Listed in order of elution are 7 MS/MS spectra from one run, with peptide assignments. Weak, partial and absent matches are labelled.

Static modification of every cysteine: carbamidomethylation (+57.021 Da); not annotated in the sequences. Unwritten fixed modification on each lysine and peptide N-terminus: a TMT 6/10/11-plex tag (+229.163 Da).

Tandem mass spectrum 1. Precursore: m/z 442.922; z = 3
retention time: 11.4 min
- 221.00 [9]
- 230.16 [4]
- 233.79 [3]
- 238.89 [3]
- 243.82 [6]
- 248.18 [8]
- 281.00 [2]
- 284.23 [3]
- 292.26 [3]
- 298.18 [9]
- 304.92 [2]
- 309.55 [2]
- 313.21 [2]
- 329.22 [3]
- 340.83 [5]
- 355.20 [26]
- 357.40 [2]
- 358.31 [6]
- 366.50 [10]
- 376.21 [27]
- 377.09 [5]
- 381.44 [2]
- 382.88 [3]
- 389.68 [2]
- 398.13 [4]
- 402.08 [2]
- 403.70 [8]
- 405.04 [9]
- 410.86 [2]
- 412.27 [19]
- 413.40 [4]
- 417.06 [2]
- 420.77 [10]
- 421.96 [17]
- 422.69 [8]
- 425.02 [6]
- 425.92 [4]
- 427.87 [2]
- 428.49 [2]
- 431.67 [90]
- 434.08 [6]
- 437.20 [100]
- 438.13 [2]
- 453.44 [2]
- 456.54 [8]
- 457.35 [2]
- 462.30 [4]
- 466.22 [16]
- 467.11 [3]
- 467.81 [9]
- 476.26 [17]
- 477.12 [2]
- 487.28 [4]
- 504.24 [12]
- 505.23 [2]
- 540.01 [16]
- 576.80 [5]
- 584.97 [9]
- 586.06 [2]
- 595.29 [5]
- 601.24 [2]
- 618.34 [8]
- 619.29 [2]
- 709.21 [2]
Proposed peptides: {"VHENNQK": "99%"}
Theoretical neutral mass: 1325.7457 Da; Cleavages seen: 6 of 6; Protein match: TBC1 domain family member 4 (Tbc1d4, Q8BYJ6)
Fragment ions:
- 221.00 [9] n/a
- 230.16 [4] n/a
- 233.79 [3] n/a
- 238.89 [3] n/a
- 243.82 [6] n/a
- 248.18 [8] n/a
- 281.00 [2] n/a
- 284.23 [3] n/a
- 292.26 [3] n/a
- 298.18 [9] b3^2+
- 304.92 [2] n/a
- 309.55 [2] n/a
- 313.21 [2] n/a
- 329.22 [3] b1
- 340.83 [5] n/a
- 355.20 [26] b4^2+
- 357.40 [2] n/a
- 358.31 [6] n/a
- 366.50 [10] y4^2+
- 376.21 [27] y1
- 377.09 [5] y1 iso1
- 381.44 [2] n/a
- 382.88 [3] n/a
- 389.68 [2] n/a
- 398.13 [4] n/a
- 402.08 [2] n/a
- 403.70 [8] n/a
- 405.04 [9] n/a
- 410.86 [2] n/a
- 412.27 [19] b5^2+
- 413.40 [4] n/a
- 417.06 [2] n/a
- 420.77 [10] n/a
- 421.96 [17] n/a
- 422.69 [8] n/a
- 425.02 [6] n/a
- 425.92 [4] n/a
- 427.87 [2] n/a
- 428.49 [2] n/a
- 431.67 [90] y5^2+
- 434.08 [6] n/a
- 437.20 [100] precursor-18^3+
- 438.13 [2] n/a
- 453.44 [2] n/a
- 456.54 [8] n/a
- 457.35 [2] n/a
- 462.30 [4] n/a
- 466.22 [16] b2
- 467.11 [3] b2 iso1
- 467.81 [9] n/a
- 476.26 [17] b6^2+
- 477.12 [2] n/a
- 487.28 [4] n/a
- 504.24 [12] y2
- 505.23 [2] y2 iso1
- 540.01 [16] n/a
- 576.80 [5] n/a
- 584.97 [9] n/a
- 586.06 [2] n/a
- 595.29 [5] b3
- 601.24 [2] n/a
- 618.34 [8] y3
- 619.29 [2] y3 iso1
- 709.21 [2] b4

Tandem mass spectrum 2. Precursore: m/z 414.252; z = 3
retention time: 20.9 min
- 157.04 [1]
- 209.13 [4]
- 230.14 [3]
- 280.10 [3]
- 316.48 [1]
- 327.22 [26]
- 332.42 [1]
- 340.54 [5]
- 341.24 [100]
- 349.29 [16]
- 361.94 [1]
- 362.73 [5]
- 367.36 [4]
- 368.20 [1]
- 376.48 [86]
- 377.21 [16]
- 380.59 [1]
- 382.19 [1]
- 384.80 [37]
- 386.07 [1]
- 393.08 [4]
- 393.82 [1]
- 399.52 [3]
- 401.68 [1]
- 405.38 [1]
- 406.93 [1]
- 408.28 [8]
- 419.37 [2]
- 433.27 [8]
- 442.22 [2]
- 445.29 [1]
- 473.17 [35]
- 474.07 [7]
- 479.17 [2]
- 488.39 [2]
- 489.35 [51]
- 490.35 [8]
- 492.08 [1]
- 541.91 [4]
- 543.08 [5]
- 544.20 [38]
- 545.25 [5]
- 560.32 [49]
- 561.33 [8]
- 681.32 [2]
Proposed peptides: {"NEAHAIK": "99%"}
Theoretical neutral mass: 1239.7341 Da; Cleavages seen: 5 of 6; Protein match: E3 SUMO-protein ligase RanBP2 (Ranbp2, Q9ERU9)
Fragment ions:
- 157.04 [1] n/a
- 209.13 [4] n/a
- 230.14 [3] n/a
- 280.10 [3] n/a
- 316.48 [1] n/a
- 327.22 [26] n/a
- 332.42 [1] n/a
- 340.54 [5] n/a
- 341.24 [100] b4^2+
- 349.29 [16] y4^2+
- 361.94 [1] n/a
- 362.73 [5] n/a
- 367.36 [4] n/a
- 368.20 [1] n/a
- 376.48 [86] b5^2+
- 377.21 [16] n/a
- 380.59 [1] n/a
- 382.19 [1] n/a
- 384.80 [37] y5^2+
- 386.07 [1] n/a
- 393.08 [4] n/a
- 393.82 [1] n/a
- 399.52 [3] n/a
- 401.68 [1] n/a
- 405.38 [1] n/a
- 406.93 [1] n/a
- 408.28 [8] n/a
- 419.37 [2] n/a
- 433.27 [8] b6^2+
- 442.22 [2] n/a
- 445.29 [1] n/a
- 473.17 [35] b2
- 474.07 [7] b2 iso1
- 479.17 [2] n/a
- 488.39 [2] n/a
- 489.35 [51] y2
- 490.35 [8] y2 iso1
- 492.08 [1] n/a
- 541.91 [4] n/a
- 543.08 [5] n/a
- 544.20 [38] b3
- 545.25 [5] b3 iso1
- 560.32 [49] y3
- 561.33 [8] y3 iso1
- 681.32 [2] b4

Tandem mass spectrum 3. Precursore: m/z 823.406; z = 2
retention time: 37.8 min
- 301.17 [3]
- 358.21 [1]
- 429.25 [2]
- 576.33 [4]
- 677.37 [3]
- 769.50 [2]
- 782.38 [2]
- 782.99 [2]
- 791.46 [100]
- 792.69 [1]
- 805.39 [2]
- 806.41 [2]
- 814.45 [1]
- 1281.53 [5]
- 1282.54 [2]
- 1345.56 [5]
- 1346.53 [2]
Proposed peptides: {"APSTYGGM[Oxidation]SVTSSR": "60%", "none of these": "40%"}
Fragment ions:
- 301.17 [3] b1
- 358.21 [1] n/a
- 429.25 [2] n/a
- 576.33 [4] n/a
- 677.37 [3] n/a
- 769.50 [2] n/a
- 782.38 [2] n/a
- 782.99 [2] n/a
- 791.46 [100] n/a
- 792.69 [1] n/a
- 805.39 [2] n/a
- 806.41 [2] n/a
- 814.45 [1] n/a
- 1281.53 [5] n/a
- 1282.54 [2] n/a
- 1345.56 [5] y13
- 1346.53 [2] y13 iso1

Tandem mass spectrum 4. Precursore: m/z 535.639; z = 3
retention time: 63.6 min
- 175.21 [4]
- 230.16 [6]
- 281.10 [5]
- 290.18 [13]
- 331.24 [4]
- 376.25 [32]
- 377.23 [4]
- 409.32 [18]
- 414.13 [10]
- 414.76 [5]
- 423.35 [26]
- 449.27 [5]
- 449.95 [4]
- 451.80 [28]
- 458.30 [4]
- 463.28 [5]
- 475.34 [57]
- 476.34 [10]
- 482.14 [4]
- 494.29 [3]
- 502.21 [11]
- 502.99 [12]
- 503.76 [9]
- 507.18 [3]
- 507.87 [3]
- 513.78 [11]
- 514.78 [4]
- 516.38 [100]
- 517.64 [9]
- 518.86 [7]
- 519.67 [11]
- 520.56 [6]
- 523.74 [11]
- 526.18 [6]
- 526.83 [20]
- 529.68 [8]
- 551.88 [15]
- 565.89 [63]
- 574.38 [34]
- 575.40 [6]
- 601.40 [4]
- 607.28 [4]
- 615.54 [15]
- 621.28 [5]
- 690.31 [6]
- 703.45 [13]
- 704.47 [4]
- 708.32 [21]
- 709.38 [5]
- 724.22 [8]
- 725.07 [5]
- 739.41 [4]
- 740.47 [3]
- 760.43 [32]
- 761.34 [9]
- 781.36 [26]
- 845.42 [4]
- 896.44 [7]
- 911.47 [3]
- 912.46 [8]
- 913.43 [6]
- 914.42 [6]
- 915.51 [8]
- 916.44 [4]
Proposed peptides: {"VEYSHGEVVK": "99%"}
Theoretical neutral mass: 1603.8976 Da; Cleavages seen: 7 of 9; Protein match: Complement factor H (Cfh, P06909)
Fragment ions:
- 175.21 [4] n/a
- 230.16 [6] n/a
- 281.10 [5] n/a
- 290.18 [13] n/a
- 331.24 [4] n/a
- 376.25 [32] y1
- 377.23 [4] y1 iso1
- 409.32 [18] n/a
- 414.13 [10] b5-18^2+
- 414.76 [5] n/a
- 423.35 [26] b5^2+
- 449.27 [5] y6^2+
- 449.95 [4] n/a
- 451.80 [28] b6^2+
- 458.30 [4] n/a
- 463.28 [5] n/a
- 475.34 [57] y2
- 476.34 [10] y2 iso1
- 482.14 [4] n/a
- 494.29 [3] n/a
- 502.21 [11] n/a
- 502.99 [12] n/a
- 503.76 [9] n/a
- 507.18 [3] n/a
- 507.87 [3] n/a
- 513.78 [11] n/a
- 514.78 [4] n/a
- 516.38 [100] b7^2+
- 517.64 [9] n/a
- 518.86 [7] n/a
- 519.67 [11] n/a
- 520.56 [6] n/a
- 523.74 [11] n/a
- 526.18 [6] n/a
- 526.83 [20] n/a
- 529.68 [8] n/a
- 551.88 [15] n/a
- 565.89 [63] b8^2+
- 574.38 [34] y3
- 575.40 [6] y3 iso1
- 601.40 [4] n/a
- 607.28 [4] n/a
- 615.54 [15] b9^2+
- 621.28 [5] b3
- 690.31 [6] b4-18
- 703.45 [13] y4
- 704.47 [4] y4 iso1
- 708.32 [21] b4
- 709.38 [5] b4 iso1
- 724.22 [8] n/a
- 725.07 [5] n/a
- 739.41 [4] n/a
- 740.47 [3] n/a
- 760.43 [32] y5
- 761.34 [9] y5 iso1
- 781.36 [26] n/a
- 845.42 [4] b5
- 896.44 [7] n/a
- 911.47 [3] n/a
- 912.46 [8] n/a
- 913.43 [6] n/a
- 914.42 [6] n/a
- 915.51 [8] n/a
- 916.44 [4] n/a

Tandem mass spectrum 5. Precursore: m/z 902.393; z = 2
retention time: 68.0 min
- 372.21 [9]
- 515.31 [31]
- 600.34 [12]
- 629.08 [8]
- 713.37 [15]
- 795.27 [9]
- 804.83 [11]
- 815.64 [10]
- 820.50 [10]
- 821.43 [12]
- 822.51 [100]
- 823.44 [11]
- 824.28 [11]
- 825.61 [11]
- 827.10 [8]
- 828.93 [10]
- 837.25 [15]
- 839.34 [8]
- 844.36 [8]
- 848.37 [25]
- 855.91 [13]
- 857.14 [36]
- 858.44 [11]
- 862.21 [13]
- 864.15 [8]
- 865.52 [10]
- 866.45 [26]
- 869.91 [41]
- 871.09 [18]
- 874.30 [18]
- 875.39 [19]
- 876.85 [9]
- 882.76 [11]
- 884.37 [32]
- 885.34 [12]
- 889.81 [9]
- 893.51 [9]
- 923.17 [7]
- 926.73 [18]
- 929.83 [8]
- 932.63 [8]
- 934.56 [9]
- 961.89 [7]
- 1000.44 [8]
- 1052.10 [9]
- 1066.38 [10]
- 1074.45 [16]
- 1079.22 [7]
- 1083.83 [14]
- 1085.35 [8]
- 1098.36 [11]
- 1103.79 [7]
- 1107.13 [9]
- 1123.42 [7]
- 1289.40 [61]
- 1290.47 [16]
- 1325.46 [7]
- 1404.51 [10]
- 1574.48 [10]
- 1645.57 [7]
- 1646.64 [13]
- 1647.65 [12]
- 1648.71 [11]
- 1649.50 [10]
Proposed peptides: {"GLDSQGCFCAGCSR": "90%"}
Theoretical neutral mass: 1802.7701 Da; Cleavages seen: 5 of 13; Protein match: Pleckstrin homology domain-containing family M member 1 (Plekhm1, Q7TSI1)
Fragment ions:
- 372.21 [9] a2
- 515.31 [31] b3
- 600.34 [12] n/a
- 629.08 [8] n/a
- 713.37 [15] b5-17
- 795.27 [9] n/a
- 804.83 [11] n/a
- 815.64 [10] n/a
- 820.50 [10] n/a
- 821.43 [12] n/a
- 822.51 [100] n/a
- 823.44 [11] n/a
- 824.28 [11] n/a
- 825.61 [11] n/a
- 827.10 [8] n/a
- 828.93 [10] n/a
- 837.25 [15] n/a
- 839.34 [8] y7-18
- 844.36 [8] n/a
- 848.37 [25] n/a
- 855.91 [13] n/a
- 857.14 [36] y7
- 858.44 [11] n/a
- 862.21 [13] n/a
- 864.15 [8] n/a
- 865.52 [10] n/a
- 866.45 [26] n/a
- 869.91 [41] n/a
- 871.09 [18] n/a
- 874.30 [18] n/a
- 875.39 [19] n/a
- 876.85 [9] n/a
- 882.76 [11] n/a
- 884.37 [32] n/a
- 885.34 [12] n/a
- 889.81 [9] n/a
- 893.51 [9] precursor-18^2+
- 923.17 [7] n/a
- 926.73 [18] n/a
- 929.83 [8] n/a
- 932.63 [8] n/a
- 934.56 [9] n/a
- 961.89 [7] n/a
- 1000.44 [8] n/a
- 1052.10 [9] n/a
- 1066.38 [10] n/a
- 1074.45 [16] y9
- 1079.22 [7] n/a
- 1083.83 [14] n/a
- 1085.35 [8] n/a
- 1098.36 [11] n/a
- 1103.79 [7] n/a
- 1107.13 [9] n/a
- 1123.42 [7] n/a
- 1289.40 [61] y11
- 1290.47 [16] y11 iso1
- 1325.46 [7] b10
- 1404.51 [10] y12
- 1574.48 [10] n/a
- 1645.57 [7] n/a
- 1646.64 [13] n/a
- 1647.65 [12] n/a
- 1648.71 [11] n/a
- 1649.50 [10] n/a

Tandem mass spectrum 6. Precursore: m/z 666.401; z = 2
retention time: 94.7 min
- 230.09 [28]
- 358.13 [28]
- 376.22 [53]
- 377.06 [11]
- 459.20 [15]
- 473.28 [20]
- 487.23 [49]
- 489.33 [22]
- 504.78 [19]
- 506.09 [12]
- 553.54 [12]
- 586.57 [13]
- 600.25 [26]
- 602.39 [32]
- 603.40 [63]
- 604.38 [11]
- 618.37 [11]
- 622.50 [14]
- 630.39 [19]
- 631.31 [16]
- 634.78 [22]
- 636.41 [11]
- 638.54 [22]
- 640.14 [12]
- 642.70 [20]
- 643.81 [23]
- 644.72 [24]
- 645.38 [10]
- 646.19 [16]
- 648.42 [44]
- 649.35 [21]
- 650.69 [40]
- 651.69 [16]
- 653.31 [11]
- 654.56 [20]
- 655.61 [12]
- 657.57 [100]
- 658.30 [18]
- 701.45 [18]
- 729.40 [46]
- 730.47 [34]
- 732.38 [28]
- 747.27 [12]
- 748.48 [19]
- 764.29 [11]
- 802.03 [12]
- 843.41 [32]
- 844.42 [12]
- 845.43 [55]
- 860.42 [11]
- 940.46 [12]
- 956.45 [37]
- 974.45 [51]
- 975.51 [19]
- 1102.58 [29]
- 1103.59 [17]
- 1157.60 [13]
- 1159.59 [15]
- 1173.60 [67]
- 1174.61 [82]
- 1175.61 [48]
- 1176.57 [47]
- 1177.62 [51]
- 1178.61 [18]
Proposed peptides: {"QELENLK": "99%"}
Theoretical neutral mass: 1330.7862 Da; Cleavages seen: 6 of 6
Fragment ions:
- 230.09 [28] n/a
- 358.13 [28] b1
- 376.22 [53] y1
- 377.06 [11] y1 iso1
- 459.20 [15] a2
- 473.28 [20] n/a
- 487.23 [49] b2
- 489.33 [22] y2
- 504.78 [19] n/a
- 506.09 [12] n/a
- 553.54 [12] n/a
- 586.57 [13] n/a
- 600.25 [26] b3
- 602.39 [32] n/a
- 603.40 [63] y3
- 604.38 [11] y3 iso1
- 618.37 [11] n/a
- 622.50 [14] n/a
- 630.39 [19] n/a
- 631.31 [16] n/a
- 634.78 [22] n/a
- 636.41 [11] n/a
- 638.54 [22] n/a
- 640.14 [12] n/a
- 642.70 [20] n/a
- 643.81 [23] n/a
- 644.72 [24] n/a
- 645.38 [10] n/a
- 646.19 [16] n/a
- 648.42 [44] n/a
- 649.35 [21] n/a
- 650.69 [40] n/a
- 651.69 [16] n/a
- 653.31 [11] n/a
- 654.56 [20] n/a
- 655.61 [12] n/a
- 657.57 [100] precursor-18^2+
- 658.30 [18] n/a
- 701.45 [18] n/a
- 729.40 [46] b4
- 730.47 [34] n/a
- 732.38 [28] y4
- 747.27 [12] n/a
- 748.48 [19] n/a
- 764.29 [11] n/a
- 802.03 [12] n/a
- 843.41 [32] b5
- 844.42 [12] b5 iso1
- 845.43 [55] y5
- 860.42 [11] n/a
- 940.46 [12] n/a
- 956.45 [37] b6
- 974.45 [51] y6
- 975.51 [19] y6 iso1
- 1102.58 [29] n/a
- 1103.59 [17] n/a
- 1157.60 [13] n/a
- 1159.59 [15] n/a
- 1173.60 [67] n/a
- 1174.61 [82] n/a
- 1175.61 [48] n/a
- 1176.57 [47] n/a
- 1177.62 [51] n/a
- 1178.61 [18] n/a

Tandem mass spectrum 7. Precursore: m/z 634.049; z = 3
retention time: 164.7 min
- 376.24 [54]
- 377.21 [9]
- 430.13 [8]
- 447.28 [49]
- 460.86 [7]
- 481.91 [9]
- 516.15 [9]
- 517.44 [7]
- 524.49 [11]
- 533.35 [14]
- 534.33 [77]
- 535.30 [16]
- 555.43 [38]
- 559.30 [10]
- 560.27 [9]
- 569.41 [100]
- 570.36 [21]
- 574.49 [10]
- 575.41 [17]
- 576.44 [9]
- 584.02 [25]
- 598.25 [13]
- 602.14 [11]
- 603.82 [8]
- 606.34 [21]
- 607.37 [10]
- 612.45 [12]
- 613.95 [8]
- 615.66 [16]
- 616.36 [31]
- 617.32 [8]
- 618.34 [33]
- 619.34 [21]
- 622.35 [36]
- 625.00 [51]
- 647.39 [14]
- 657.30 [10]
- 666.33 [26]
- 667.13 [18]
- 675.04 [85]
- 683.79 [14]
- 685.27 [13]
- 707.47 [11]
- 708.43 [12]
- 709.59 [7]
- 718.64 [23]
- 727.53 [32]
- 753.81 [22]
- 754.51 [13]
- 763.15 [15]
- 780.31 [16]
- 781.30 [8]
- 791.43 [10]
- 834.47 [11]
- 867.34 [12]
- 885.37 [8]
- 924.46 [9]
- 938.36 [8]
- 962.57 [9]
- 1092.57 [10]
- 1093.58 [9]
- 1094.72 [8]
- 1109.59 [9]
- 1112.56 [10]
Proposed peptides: {"LLLPPAQM[Oxidation]GSLSAK": "99%"}
Theoretical neutral mass: 1899.1269 Da; Cleavages seen: 8 of 13; Protein match: Neural cell adhesion molecule L1-like protein (Chl1, P70232)
Fragment ions:
- 376.24 [54] y1
- 377.21 [9] y1 iso1
- 430.13 [8] n/a
- 447.28 [49] y2
- 460.86 [7] y7-18^2+
- 481.91 [9] b7^2+
- 516.15 [9] n/a
- 517.44 [7] n/a
- 524.49 [11] n/a
- 533.35 [14] n/a
- 534.33 [77] y3
- 535.30 [16] y3 iso1
- 555.43 [38] b8^2+
- 559.30 [10] n/a
- 560.27 [9] n/a
- 569.41 [100] b3 or y9^2+
- 570.36 [21] n/a
- 574.49 [10] n/a
- 575.41 [17] n/a
- 576.44 [9] n/a
- 584.02 [25] b9^2+
- 598.25 [13] n/a
- 602.14 [11] n/a
- 603.82 [8] n/a
- 606.34 [21] n/a
- 607.37 [10] n/a
- 612.45 [12] n/a
- 613.95 [8] n/a
- 615.66 [16] n/a
- 616.36 [31] n/a
- 617.32 [8] n/a
- 618.34 [33] y10^2+ or b10-18^2+
- 619.34 [21] n/a
- 622.35 [36] n/a
- 625.00 [51] n/a
- 647.39 [14] y4
- 657.30 [10] n/a
- 666.33 [26] y11^2+ or b4
- 667.13 [18] n/a
- 675.04 [85] b11-18^2+
- 683.79 [14] b11^2+
- 685.27 [13] n/a
- 707.47 [11] n/a
- 708.43 [12] n/a
- 709.59 [7] n/a
- 718.64 [23] n/a
- 727.53 [32] b12^2+
- 753.81 [22] n/a
- 754.51 [13] n/a
- 763.15 [15] b13^2+
- 780.31 [16] n/a
- 781.30 [8] n/a
- 791.43 [10] y6
- 834.47 [11] b6
- 867.34 [12] n/a
- 885.37 [8] n/a
- 924.46 [9] n/a
- 938.36 [8] n/a
- 962.57 [9] b7
- 1092.57 [10] n/a
- 1093.58 [9] n/a
- 1094.72 [8] n/a
- 1109.59 [9] b8
- 1112.56 [10] n/a

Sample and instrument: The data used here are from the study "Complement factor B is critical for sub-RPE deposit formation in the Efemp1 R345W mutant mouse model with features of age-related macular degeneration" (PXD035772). The sample material stems from Mus musculus. The study tests whether alternative complement pathway factor B (Cfb) is needed for sub-RPE deposit formation in Efemp1 R345W knock-in mice, a model with features of age-related macular degeneration. Eye proteomes from aged mice of different genotypes were compared by TMT11 multiplexed quantitative proteomics. All runs are fractions of one pooled labelled sample. For digestion, trypsin was used. MS instrument: Orbitrap Fusion Lumos | fragmentation: CID. MS2 resolution: low (0.5 m/z tolerance).